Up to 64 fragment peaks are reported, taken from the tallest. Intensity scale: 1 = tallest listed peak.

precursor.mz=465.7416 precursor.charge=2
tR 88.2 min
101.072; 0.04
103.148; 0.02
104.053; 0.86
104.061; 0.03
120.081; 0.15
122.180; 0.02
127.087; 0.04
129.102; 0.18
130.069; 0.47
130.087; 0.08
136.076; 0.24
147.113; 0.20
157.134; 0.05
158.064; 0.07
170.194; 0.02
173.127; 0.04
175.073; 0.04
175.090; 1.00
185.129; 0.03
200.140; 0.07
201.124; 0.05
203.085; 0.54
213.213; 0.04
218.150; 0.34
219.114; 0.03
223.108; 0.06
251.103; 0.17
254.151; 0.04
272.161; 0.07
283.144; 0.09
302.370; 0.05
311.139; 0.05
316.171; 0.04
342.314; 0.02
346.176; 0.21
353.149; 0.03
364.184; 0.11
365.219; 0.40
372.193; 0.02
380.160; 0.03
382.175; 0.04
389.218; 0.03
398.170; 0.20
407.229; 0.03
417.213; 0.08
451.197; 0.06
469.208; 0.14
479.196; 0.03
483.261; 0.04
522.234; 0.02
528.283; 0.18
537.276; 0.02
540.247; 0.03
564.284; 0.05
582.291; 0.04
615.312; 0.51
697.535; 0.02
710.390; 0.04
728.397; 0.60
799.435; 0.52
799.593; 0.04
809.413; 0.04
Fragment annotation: 147.113 y1 +K; 218.150 y2 +A; 365.219 y3 +F; 528.283 y4 +Y; 615.312 y5 +S; 728.397 y6 +L; 799.435 y7 +A; 203.085 b2 +MA; 316.171 b3 +L; 129.102 y1-H2O; 130.087 y1-NH3; 200.140 y2-H2O; 201.124 y2-NH3; 710.390 y6-H2O; 175.090 a2; 157.134 internal-AL-CO; 185.129 internal-AL; 219.114 internal-FA; 223.108 internal-SY-CO; 251.103 internal-SY; 254.151 internal-ALS-H2O; 272.161 internal-ALS; 283.144 internal-YF-CO; 311.139 internal-YF; 346.176 internal-LSY-H2O; 364.184 internal-LSY; 380.160 internal-SYF-H2O; 382.175 internal-YFA; 398.170 internal-SYF; 469.208 internal-SYFA; 104.053 imm M; 120.081 imm F; 136.076 imm Y
Proposed peptides:
1. MALSYFAK	almost certain
PTMs: none
Matched intensity: 83%
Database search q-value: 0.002
Taxon: Saccharomyces cerevisiae
Measured neutral mass: 929.469 Da
Stretches of unproven order: none

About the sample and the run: Sample species: Saccharomyces cerevisiae. Protein cleavage by trypsin. The instrument was Orbitrap Exploris 480.